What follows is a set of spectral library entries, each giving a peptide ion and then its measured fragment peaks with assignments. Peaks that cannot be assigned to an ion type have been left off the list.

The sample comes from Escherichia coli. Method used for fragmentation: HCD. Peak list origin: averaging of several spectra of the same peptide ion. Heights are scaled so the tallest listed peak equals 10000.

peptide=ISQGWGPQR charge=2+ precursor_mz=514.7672
- 158.092 = 2454 [y1-NH3]
- 173.128 = 1706 [a2]
- 175.119 = 10000 [y1]
- 301.130 = 1303 [GWG internal]
- 400.231 = 1398 [y3]
- 457.252 = 4972 [y4]
- 506.252 = 1683 [parent-NH3++]
- 643.332 = 2079 [y5]
- 700.353 = 6662 [y6]
- 811.384 = 1357 [y7-NH3]
- 828.415 = 2576 [y7]
- 915.442 = 4680 [y8]
How sure: 99%

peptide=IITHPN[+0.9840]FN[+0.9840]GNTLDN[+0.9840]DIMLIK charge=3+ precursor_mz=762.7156
- 110.070 = 1497 [imm. H]
- 120.080 = 897 [imm. F]
- 129.101 = 1353 [y1-H2O]
- 130.085 = 1450 [y1-NH3]
- 147.111 = 2656 [y1]
- 187.143 = 1366 [y3++]
- 199.178 = 4700 [a2]
- 227.173 = 1865 [b2]
- 239.111 = 1432 [TH internal]
- 260.194 = 2258 [y2]
- 373.278 = 2235 [y3]
- 437.283 = 1512 [a4]
- 465.277 = 2542 [b4]
- 504.316 = 2477 [y4]
- 597.279 = 1309 [b11-H2O++]
- 606.284 = 1371 [b11++]
- 617.399 = 1903 [y5]
- 677.355 = 1223 [b6]
- 732.427 = 1306 [y6]
- 824.429 = 1885 [b7]
- 847.457 = 3364 [y7]
- 962.482 = 10000 [y8]
- 996.470 = 2195 [b9]
- 1075.564 = 2798 [y9]
- 1110.509 = 3145 [b10]
- 1193.546 = 2499 [b11-H2O]
- 1211.561 = 1929 [b11]
- 1212.557 = 1995 [b11 M+1]
How sure: 95%